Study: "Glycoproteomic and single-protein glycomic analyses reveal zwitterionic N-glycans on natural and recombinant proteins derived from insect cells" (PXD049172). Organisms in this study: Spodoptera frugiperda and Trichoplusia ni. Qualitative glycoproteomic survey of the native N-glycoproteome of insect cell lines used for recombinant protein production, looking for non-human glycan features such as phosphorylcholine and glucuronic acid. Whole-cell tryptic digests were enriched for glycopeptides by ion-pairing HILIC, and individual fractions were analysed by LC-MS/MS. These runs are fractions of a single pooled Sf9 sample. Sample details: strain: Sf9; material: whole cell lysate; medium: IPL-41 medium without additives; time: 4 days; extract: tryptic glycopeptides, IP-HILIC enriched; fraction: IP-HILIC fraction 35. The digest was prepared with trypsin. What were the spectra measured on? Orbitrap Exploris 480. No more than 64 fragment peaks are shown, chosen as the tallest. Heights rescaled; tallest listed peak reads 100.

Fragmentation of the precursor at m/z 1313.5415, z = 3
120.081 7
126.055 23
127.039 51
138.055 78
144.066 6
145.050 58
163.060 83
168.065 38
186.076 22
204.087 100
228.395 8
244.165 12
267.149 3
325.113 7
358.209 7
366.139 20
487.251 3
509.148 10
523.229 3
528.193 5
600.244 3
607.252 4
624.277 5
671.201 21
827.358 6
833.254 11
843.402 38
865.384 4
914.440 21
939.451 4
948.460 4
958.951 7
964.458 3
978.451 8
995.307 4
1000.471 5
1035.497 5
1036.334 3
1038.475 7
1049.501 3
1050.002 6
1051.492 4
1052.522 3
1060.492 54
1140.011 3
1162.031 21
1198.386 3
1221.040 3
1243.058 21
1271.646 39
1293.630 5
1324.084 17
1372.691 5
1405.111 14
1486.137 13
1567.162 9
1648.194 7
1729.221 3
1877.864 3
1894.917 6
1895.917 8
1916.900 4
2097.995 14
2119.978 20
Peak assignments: 120.081: Imm-F | 138.055: ox HexNAc fragment | 144.066: ox HexNAc fragment | 168.065: ox HexNAc-2H2O | 186.076: ox HexNAc-H2O | 204.087: ox HexNAc | 244.165: y2 | 267.149: a2 | 358.209: y3 | 366.139: ox HexHexNAc | 487.251: y4 | 523.229: b4 | 528.193: ox Hex2HexNAc | 600.244: internal PC(+57.02)VEN | 607.252: b5-17 | 624.277: b5 | 843.402: y7 | 914.440: y8 | 964.458: b8-17 | 1035.497: b9-17 | 1049.501: Y1(2+) | 1050.002: Y1(2+) 13C | 1052.522: b9 | 1271.646: y11 | 1372.691: y12 | 1894.917: Y0 | 1895.917: Y0 13C | 2097.995: Y1
Top hit: FFNNTPLFAPC(+57.02)VENPK plus an N-glycan near 2043 Da; its composition is open, taking the precursor as the M+1 isotope peak
Reliability: 90%
Observed mass: 3937.603 Da